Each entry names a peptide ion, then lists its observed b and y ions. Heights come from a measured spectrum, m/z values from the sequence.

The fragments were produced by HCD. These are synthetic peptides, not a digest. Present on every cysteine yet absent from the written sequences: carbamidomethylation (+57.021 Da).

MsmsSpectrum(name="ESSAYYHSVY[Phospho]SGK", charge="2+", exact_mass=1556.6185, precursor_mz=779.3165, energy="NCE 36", peakList=[
    (720.296,100,"y6"),
    (857.355,84,"y7"),
    (534.196,54,"y4"),
    (291.166,47,"y3"),
    (1020.419,45,"y8"),
    (204.134,31,"y2"),
    (147.113,30,"y1"),
    (633.264,26,"y5"),
    (429.181,23,"y7²⁺"),
    (1183.482,22,"y9"),
    (375.151,12,"b4"),
    (592.245,12,"y9²⁺"),
    (217.082,11,"b2"),
    (671.279,9,"y11²⁺")
])

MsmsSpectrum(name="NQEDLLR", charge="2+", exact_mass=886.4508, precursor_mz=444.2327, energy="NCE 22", peakList=[
    (645.357,100,"y5"),
    (516.314,42,"y4"),
    (243.109,37,"b2"),
    (175.119,16,"y1"),
    (288.203,16,"y2"),
    (401.287,13,"y3"),
    (387.211,10,"y6²⁺"),
    (372.151,6,"b3"),
    (773.415,5,"y6")
])

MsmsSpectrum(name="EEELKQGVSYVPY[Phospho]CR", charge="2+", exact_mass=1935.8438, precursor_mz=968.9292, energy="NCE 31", peakList=[
    (675.232,100,"y4"),
    (1180.486,61,"y9"),
    (1024.396,55,"y7"),
    (388.135,25,"b3"),
    (774.300,25,"y5"),
    (937.364,20,"y6"),
    (1262.626,14,"b11"),
    (718.823,12,"y11²⁺"),
    (757.373,12,"b6"),
    (1123.464,12,"y8"),
    (775.365,11,"y12²⁺"),
    (259.092,6,"b2"),
    (175.119,5,"y1"),
    (501.219,4,"b4")
])

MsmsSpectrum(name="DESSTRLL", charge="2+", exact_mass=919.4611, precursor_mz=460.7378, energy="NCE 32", peakList=[
    (676.399,100,"y6"),
    (589.367,28,"y5"),
    (245.077,26,"b2"),
    (502.335,14,"y4"),
    (132.102,4,"y1"),
    (401.287,4,"y3"),
    (245.186,3,"y2"),
    (332.109,2,"b3")
])

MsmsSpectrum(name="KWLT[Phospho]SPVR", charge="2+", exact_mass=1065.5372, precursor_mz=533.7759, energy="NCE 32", peakList=[
    (458.272,100,"y4"),
    (175.119,42,"y1"),
    (371.240,36,"y3"),
    (938.450,33,"y7"),
    (428.266,29,"b3"),
    (315.182,24,"b2"),
    (752.370,16,"y6"),
    (639.286,5,"y5")
])

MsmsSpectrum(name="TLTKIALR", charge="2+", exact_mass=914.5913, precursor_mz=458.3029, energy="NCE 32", peakList=[
    (701.467,100,"y6"),
    (472.324,55,"y4"),
    (600.419,36,"y5"),
    (215.139,28,"b2"),
    (359.240,21,"y3"),
    (351.237,20,"y6²⁺"),
    (175.119,19,"y1"),
    (407.779,9,"y7²⁺"),
    (300.713,6,"y5²⁺"),
    (288.203,5,"y2"),
    (316.187,4,"b3"),
    (814.551,3,"y7"),
    (557.366,2,"b5"),
    (628.403,2,"b6")
])

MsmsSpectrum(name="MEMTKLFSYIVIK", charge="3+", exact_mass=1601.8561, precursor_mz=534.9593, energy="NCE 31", peakList=[
    (736.415,100,"y12²⁺"),
    (671.894,93,"y11²⁺"),
    (261.090,86,"b2"),
    (869.513,78,"y7"),
    (722.445,56,"y6"),
    (982.597,55,"y8"),
    (260.197,48,"y2"),
    (147.113,40,"y1"),
    (555.850,40,"y9²⁺"),
    (606.374,37,"y10²⁺"),
    (359.265,26,"y3"),
    (472.349,21,"y4"),
    (635.413,19,"y5"),
    (1110.692,12,"y9"),
    (1211.740,8,"y10"),
    (734.358,6,"b6"),
    (392.131,5,"b3"),
    (1131.521,5,"b9"),
    (493.179,4,"b4"),
    (435.260,3,"y7²⁺"),
    (968.458,3,"b8"),
    (566.264,2,"b9²⁺"),
    (881.426,2,"b7"),
    (318.210,1,"y5²⁺"),
    (361.726,1,"y6²⁺"),
    (367.682,1,"b6²⁺"),
    (622.806,1,"b10²⁺"),
    (1244.605,1,"b10"),
    (1343.674,1,"b11")
])

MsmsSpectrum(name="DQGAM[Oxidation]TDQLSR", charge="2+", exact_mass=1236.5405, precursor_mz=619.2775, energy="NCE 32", peakList=[
    (994.462,100,"y9"),
    (719.368,79,"y6"),
    (244.093,68,"b2"),
    (301.114,57,"b3"),
    (866.404,50,"y7"),
    (503.294,41,"y4"),
    (262.151,35,"y2"),
    (618.321,35,"y5"),
    (175.119,29,"y1"),
    (937.441,23,"y8"),
    (375.235,16,"y3"),
    (372.151,10,"b4"),
    (433.705,10,"y7²⁺"),
    (469.224,3,"y8²⁺"),
    (519.187,3,"b5"),
    (561.764,3,"y10²⁺")
])